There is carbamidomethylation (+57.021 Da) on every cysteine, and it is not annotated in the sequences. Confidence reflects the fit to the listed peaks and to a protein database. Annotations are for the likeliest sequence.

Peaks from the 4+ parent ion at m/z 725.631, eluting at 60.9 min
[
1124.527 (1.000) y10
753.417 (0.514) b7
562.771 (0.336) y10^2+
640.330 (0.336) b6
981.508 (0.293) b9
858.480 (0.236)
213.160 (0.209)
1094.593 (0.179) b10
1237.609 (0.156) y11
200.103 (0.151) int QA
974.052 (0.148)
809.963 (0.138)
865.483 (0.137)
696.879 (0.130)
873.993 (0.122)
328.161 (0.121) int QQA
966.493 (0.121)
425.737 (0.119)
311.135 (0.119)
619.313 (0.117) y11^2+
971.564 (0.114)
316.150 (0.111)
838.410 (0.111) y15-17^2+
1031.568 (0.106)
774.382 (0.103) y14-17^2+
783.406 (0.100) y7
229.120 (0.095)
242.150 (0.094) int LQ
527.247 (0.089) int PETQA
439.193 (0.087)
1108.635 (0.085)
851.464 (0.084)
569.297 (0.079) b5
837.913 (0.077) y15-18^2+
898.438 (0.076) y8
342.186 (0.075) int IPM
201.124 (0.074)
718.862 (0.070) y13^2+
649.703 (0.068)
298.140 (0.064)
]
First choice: LPETQAIPMLLQQAQLPEDQAQATHK (90%)
Elemental formula: C126H207N35O41S | Calculated monoisotopic mass: 2898.4909 Da | Explained intensity: 63% | Backbone bonds with an ion: 10 of 25 | Source protein: Bifunctional protein PutA (putA, A0A6L9JJ78) | Species: Photorhabdus laumondii | Order taken from the database: L1-Q5, P8-M9, L11-Q13, A14-Q15, P17-E18, Q20-K26

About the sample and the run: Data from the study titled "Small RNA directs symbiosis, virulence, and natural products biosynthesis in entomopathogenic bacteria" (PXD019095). Sample origin: Photorhabdus laumondii. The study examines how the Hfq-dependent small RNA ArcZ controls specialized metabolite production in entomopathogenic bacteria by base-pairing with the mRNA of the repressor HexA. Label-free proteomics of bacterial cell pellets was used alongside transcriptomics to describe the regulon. Cell pellets lysed in deoxycholate buffer, reduced with TCEP, alkylated with chloroacetamide, trypsin digested, desalted on C18 spin columns; nanoLC C18 30 min gradient on Q Exactive Plus, label-free quantification. Cleavage enzyme: trypsin.